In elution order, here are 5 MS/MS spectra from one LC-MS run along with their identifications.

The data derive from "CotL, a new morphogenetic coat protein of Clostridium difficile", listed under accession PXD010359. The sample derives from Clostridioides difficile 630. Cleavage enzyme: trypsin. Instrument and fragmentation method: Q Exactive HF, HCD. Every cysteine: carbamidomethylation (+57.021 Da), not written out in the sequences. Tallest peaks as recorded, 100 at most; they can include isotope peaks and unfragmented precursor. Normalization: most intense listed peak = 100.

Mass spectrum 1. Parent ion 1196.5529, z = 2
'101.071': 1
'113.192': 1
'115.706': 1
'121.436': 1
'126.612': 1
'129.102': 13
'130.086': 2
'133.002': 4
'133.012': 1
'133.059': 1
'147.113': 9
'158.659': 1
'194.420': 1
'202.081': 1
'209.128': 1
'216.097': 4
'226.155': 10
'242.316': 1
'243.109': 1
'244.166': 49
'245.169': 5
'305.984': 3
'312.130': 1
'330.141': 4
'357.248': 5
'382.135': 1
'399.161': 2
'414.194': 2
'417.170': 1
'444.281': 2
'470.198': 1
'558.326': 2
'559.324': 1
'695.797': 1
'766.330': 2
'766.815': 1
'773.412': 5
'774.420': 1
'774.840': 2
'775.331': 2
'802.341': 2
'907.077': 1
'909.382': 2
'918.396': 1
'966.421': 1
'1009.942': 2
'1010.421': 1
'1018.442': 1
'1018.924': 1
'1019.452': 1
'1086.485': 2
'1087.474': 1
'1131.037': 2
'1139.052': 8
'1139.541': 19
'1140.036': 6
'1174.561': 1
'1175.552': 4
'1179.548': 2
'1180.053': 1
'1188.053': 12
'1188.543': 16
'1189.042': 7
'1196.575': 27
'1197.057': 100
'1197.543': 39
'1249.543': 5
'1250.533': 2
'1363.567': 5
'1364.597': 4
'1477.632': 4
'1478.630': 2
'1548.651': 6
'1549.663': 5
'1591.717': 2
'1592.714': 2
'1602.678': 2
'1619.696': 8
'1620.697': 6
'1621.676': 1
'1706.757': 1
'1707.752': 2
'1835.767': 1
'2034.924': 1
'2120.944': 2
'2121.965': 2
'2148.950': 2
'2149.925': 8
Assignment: N(deam)GLQEEEREYNNAASQNSLPK 0.95
Modifications: deamidation on N1; Source protein: DUF3298 domain-containing protein (CD630_35800, Q181I4); Observed mass: 2391.091 Da; Order taken from the database: G2-Q4, E5-E9
Peak labels: 101.07 (Imm-Q), 129.10 (y1-H2O), 130.09 (y1-NH3), 147.11 (y1), 202.08 (int(NS)), 216.10 (int(SQ)), 226.16 (y2-H2O), 243.11 (int(QN)), 244.17 (y2), 245.17 (y2 13C), 312.13 (int(SQN-H2O)), 330.14 (int(SQN)), 357.25 (y3), 414.19 (b4), 417.17 (int(SQNS)), 444.28 (y4), 558.33 (y5), 766.33 (b13-NH3++), 773.41 (y7), 774.42 (y7 13C), 774.84 (b13++), 909.38 (b16-NH3++), 966.42 (b17-NH3++), 1009.94 (b18-NH3++), 1018.44 (b18++), 1086.49 (b9), 1139.05 (y20++), 1188.05 (parent-NH3++), 1249.54 (b10), 1363.57 (b11), 1477.63 (b12), 1478.63 (b12 13C), 1548.65 (b13), 1549.66 (b13 13C), 1602.68 (b14-NH3), 1619.70 (b14), 1620.70 (b14 13C), 1706.76 (b15), 1707.75 (b15 13C), 2120.94 (a19), 2121.97 (a19 13C), 2148.95 (b19)

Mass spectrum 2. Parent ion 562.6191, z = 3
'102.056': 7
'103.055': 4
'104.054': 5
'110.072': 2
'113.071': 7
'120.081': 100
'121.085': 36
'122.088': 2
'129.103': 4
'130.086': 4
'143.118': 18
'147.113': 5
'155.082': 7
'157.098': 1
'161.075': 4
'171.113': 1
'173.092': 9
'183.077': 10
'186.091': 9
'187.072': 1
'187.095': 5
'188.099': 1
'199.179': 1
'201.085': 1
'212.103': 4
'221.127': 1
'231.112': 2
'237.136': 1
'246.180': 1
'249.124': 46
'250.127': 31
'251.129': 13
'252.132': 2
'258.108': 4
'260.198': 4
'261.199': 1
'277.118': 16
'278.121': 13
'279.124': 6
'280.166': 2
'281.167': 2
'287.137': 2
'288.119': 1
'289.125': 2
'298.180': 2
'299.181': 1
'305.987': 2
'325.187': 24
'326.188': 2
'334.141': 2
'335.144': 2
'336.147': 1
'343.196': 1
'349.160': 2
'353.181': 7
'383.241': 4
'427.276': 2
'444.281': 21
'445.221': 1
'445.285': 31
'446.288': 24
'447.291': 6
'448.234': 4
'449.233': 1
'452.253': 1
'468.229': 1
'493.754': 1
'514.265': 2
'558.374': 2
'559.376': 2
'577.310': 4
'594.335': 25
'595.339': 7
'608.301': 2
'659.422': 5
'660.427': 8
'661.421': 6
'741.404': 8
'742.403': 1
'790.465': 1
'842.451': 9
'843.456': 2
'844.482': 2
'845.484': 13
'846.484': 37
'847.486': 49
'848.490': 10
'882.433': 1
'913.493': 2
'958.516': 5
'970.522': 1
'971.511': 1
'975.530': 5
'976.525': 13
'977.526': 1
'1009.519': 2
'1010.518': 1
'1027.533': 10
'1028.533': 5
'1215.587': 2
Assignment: EAGIVGMGGATFPNHVK selected as M+1 0.99
Modifications: none; Source protein: Ion-translocating oxidoreductase complex subunit C (rnfC, Q18AZ5); Observed mass: 1684.835 Da (M+1 peak); Order taken from the database: E1-A2, I4-V5, G6-M7, P13-N14
Peak labels: 102.06 (a1), 104.05 (Imm-M), 110.07 (Imm-H), 120.08 (Imm-F), 129.10 (y1-H2O), 130.09 (y1-NH3), 147.11 (y1), 173.09 (a2), 183.08 (b2-H2O), 201.09 (b2), 246.18 (y2), 258.11 (b3), 287.14 (int(GGAT)), 349.16 (int(PNH)), 353.18 (b4-H2O), 383.24 (y3), 448.23 (int(PNHV)), 449.23 (int(PNHV) 13C), 452.25 (b5-H2O), 514.27 (y10++), 577.31 (y5-NH3), 594.34 (y5), 595.34 (y5 13C), 608.30 (y12++), 741.40 (y6), 742.40 (y6 13C), 842.45 (y7), 843.46 (y7 13C), 913.49 (y8), 970.52 (y9), 1009.52 (y10-H2O), 1010.52 (y10-H2O 13C), 1027.53 (y10), 1028.53 (y10 13C), 1215.59 (y12)

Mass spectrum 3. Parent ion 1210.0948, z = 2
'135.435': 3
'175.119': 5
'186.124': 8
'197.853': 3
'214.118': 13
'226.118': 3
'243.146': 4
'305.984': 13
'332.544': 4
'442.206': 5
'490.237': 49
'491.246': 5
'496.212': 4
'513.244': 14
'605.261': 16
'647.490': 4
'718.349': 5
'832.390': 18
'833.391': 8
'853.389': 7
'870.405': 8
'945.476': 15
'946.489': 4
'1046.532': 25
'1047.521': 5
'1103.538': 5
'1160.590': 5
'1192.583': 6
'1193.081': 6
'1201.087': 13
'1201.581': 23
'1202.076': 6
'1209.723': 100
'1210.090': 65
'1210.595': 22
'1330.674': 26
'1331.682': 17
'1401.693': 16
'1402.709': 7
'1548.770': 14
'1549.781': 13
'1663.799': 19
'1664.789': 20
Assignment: NVNNANKDFAGNLTLNLDSNNR selected as M+1 0.99
Modifications: none; Source protein: Glycogen biosynthesis protein (glgD, Q18A80); Observed mass: 2418.175 Da (M+1 peak); Order taken from the database: N1-V2, N6-K7, G11-L13, S19-N21
Peak labels: 175.12 (y1), 186.12 (a2), 214.12 (b2), 243.15 (int(NK)), 442.21 (b4), 490.24 (y4), 496.21 (b5-NH3), 513.24 (b5), 605.26 (y5), 718.35 (y6), 832.39 (y7), 833.39 (y7 13C), 853.39 (b8-NH3), 870.41 (b8), 945.48 (y8), 1046.53 (y9), 1201.09 (parent-NH3++), 1201.58 (parent-NH3++ 13C), 1202.08 (parent-NH3++ 13C2), 1330.67 (y12), 1331.68 (y12 13C), 1401.69 (y13), 1548.77 (y14), 1549.78 (y14 13C), 1663.80 (y15), 1664.79 (y15 13C)

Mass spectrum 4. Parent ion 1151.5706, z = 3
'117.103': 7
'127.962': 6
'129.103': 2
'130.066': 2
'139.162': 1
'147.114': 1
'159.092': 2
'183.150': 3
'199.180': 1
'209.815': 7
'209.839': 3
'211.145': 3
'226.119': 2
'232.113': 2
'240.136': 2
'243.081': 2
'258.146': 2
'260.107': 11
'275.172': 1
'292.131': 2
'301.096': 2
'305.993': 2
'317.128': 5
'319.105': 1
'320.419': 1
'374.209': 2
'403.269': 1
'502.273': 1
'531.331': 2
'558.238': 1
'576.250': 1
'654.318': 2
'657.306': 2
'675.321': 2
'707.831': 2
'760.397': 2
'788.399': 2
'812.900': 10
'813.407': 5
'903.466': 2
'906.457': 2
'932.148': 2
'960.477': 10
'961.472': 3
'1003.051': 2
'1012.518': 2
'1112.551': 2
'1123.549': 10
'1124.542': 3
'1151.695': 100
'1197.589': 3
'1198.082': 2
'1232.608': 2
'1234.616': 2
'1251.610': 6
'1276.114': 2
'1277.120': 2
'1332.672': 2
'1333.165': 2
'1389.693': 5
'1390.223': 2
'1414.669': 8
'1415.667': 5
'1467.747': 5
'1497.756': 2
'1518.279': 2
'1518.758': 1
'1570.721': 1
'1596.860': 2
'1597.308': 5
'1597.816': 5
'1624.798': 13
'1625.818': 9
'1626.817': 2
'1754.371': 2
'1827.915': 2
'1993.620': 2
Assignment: VCGTTGVILSAHTSLGSWPIYQYGNEEQKQK selected as M+1 0.99
Modifications: only the fixed ones; Source protein: Butyryl-CoA dehydrogenase (bcd2, Q18AQ1); Observed mass: 3451.690 Da (M+1 peak); Order taken from the database: V1-C2, T4-G6, A11-L15, G16-W18, P19-I20, N25-E27
Peak labels: 129.10 (y1-H2O), 147.11 (y1), 159.09 (Imm-W), 183.15 (int(PI-CO)), 211.15 (int(PI)), 232.11 (a2), 258.15 (y2-NH3), 260.11 (b2), 275.17 (y2), 292.13 (int(YQ)), 317.13 (b3), 374.21 (int(PIY)), 403.27 (y3), 531.33 (y4), 558.24 (b6-H2O), 576.25 (b6), 657.31 (b7-H2O), 675.32 (b7), 707.83 (y11++), 788.40 (b8), 812.90 (y13++), 813.41 (y13++ 13C), 903.47 (y7), 960.48 (y8), 961.47 (y8 13C), 1123.55 (y9), 1124.54 (y9 13C), 1232.61 (y21++), 1251.61 (y10), 1276.11 (y22++), 1332.67 (y23++), 1333.17 (y23++ 13C), 1414.67 (y11), 1415.67 (y11 13C), 1497.76 (b15), 1624.80 (y13), 1827.92 (b18)

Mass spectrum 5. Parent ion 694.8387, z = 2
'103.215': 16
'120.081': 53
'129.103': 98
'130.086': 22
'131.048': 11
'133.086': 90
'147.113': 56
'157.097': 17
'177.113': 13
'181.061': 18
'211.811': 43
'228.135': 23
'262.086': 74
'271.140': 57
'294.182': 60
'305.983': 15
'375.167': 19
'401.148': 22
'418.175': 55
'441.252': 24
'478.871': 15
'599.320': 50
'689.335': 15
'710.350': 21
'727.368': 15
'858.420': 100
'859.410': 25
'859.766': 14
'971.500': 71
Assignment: (carb)-INM(ox)IMQSAFFK 0.85
Modifications: carbamylation on the N-terminus and oxidation on M3; Source protein: Pyruvate:ferredoxin oxidoreductase (pfo, Q183B6); Observed mass: 1387.663 Da; Order taken from the database: M5-Q6, S7-A8
Peak labels: 120.08 (Imm-F), 129.10 (a1), 130.09 (y1-NH3), 147.11 (y1), 157.10 (b1), 262.09 (int(NM(ox))), 271.14 (b2), 294.18 (y2), 375.17 (int(NM(ox)I)), 401.15 (b3-NH3), 418.18 (b3), 441.25 (y3), 599.32 (y5), 710.35 (y6-NH3), 858.42 (y7), 971.50 (y8)